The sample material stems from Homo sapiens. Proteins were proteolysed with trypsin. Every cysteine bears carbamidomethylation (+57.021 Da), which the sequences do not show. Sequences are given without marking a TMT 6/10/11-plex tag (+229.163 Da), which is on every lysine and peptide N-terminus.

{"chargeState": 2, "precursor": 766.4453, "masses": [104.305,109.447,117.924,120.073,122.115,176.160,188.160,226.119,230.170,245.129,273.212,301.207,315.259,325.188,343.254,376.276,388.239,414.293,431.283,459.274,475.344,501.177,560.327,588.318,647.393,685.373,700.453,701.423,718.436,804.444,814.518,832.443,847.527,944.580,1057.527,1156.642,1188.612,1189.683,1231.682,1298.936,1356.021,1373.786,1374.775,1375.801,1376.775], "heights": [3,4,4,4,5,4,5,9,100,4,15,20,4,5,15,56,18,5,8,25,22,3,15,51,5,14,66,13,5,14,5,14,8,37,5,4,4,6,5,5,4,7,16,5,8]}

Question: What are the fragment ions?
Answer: y1 +K 376.276, y2 +V 475.344, y4 +PQ 700.453, y5 +F 847.527, y6 +P 944.580, y9 +SAE 1231.682, b1 +A 301.207, b2 +S 388.239, b3 +A 459.274, b4 +E 588.318, b5 +P 685.373, b6 +F 832.443, b9 +PQV 1156.642, a1 273.212, a3 431.283, a4 560.327, a6 804.444, int. PQ 226.119, int. PF 245.129, int. PQV 325.188, whole tag 230.170

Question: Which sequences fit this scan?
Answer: ASAEPFPQVK (near certain)